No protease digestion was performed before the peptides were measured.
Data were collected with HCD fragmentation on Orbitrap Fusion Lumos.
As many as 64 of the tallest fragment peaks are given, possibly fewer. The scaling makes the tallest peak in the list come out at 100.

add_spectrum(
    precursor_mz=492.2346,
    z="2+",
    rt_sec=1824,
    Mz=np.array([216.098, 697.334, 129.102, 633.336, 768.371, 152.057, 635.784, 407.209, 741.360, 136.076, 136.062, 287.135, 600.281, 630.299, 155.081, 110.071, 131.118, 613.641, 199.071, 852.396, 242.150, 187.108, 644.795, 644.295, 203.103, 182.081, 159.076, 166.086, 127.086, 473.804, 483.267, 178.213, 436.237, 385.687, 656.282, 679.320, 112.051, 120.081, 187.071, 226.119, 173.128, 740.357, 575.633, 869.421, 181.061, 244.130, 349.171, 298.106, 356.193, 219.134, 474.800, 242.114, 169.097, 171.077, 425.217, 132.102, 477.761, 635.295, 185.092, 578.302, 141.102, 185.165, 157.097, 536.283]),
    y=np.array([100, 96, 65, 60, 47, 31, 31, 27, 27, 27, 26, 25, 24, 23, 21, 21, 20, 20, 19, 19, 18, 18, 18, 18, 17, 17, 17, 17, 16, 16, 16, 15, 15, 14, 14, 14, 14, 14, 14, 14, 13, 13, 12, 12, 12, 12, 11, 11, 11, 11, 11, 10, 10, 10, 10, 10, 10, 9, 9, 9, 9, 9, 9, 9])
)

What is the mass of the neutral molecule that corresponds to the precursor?
Applying (m/z − 1.00728) × 2 yields 982.455 Da.

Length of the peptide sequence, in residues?
9 amino acid residues.

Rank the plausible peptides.
SQAPPM(ox)HSL - almost certain

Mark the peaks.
{"imm H": 110.07, "y1": 132.10, "b2-NH3": 199.07, "b2": 216.10, "y2": 219.13, "b3": 287.14, "y6^2+": 349.17, "y3": 356.19, "y5-CH4SO": 536.28, "y5": 600.28, "y6-CH4SO": 633.34, "y6-H2O": 679.32, "y6": 697.33, "y7": 768.37}

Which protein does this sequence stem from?
Cortactin-binding protein 2 (CTTNBP2, Q8WZ74), residues 420 to 428.

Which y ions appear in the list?
y1, y2, y3, y5, y6 and y7.

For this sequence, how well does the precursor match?
The computed m/z is 492.2344; the error is therefore +0.4 ppm.

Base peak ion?
Ion: b2. m/z: 216.098. Corresponds to the first 2 residues (SQ), charge 1+.